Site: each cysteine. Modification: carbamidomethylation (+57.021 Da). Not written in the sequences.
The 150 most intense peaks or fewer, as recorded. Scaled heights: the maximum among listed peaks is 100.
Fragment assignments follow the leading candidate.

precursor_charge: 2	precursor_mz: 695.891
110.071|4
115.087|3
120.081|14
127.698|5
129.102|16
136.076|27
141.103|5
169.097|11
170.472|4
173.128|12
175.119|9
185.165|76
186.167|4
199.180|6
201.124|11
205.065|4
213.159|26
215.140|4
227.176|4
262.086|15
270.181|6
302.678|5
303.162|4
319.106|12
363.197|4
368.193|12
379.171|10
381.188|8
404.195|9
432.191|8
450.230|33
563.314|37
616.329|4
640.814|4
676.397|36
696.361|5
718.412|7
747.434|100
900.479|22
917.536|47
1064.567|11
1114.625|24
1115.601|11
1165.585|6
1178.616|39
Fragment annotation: 175.12 y1 +R; 363.20 y3 +TS; 450.23 y4 +S; 563.31 y5 +L; 676.40 y6 +I; 747.43 y7 +A; 917.54 y9 +GI; 1064.57 y10 +M(+15.99); 1178.62 y12 +GG; 213.16 b2 +VL; 270.18 b3 +G; 1114.63 y12-CH4SO; 185.17 a2; 173.13 internal LS-CO; 199.18 internal IL-CO; 201.12 internal LS; 205.07 internal GM(+15.99); 227.18 internal IL; 262.09 internal GGM(+15.99); 319.11 internal GGM(+15.99)G; 186.17 a2 M+1
Best match: VLGGM(+15.99)GIAILSTSR [99%]
Modified residues: oxidation on M5; Calculated monoisotopic mass: 1389.7650 Da; Share of listed intensity explained: 71%; Order not shown by the fragments: V1-L2, G6-I7, T12-S13

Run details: Source organism: Brachypodium distachyon. The study looks for proteins that interact with the Brachypodium distachyon Regulator of Stress and Flowering protein (BdRFS) in healthy leaf tissue. An N-terminally His-SUMO-tagged BdRFS, truncated by its first 45 residues to make it soluble, was used as bait for co-immunoprecipitation, and the eluted proteins were identified by LC-MS/MS. The sample: material: leaf; health: healthy; extract: co-immunoprecipitation eluate, in-gel trypsin digest. The peptides come from proteins digested with trypsin. Instrument | Q Exactive HF. Processing: isotope clusters collapsed and converted to charge 1; other peaks left as measured.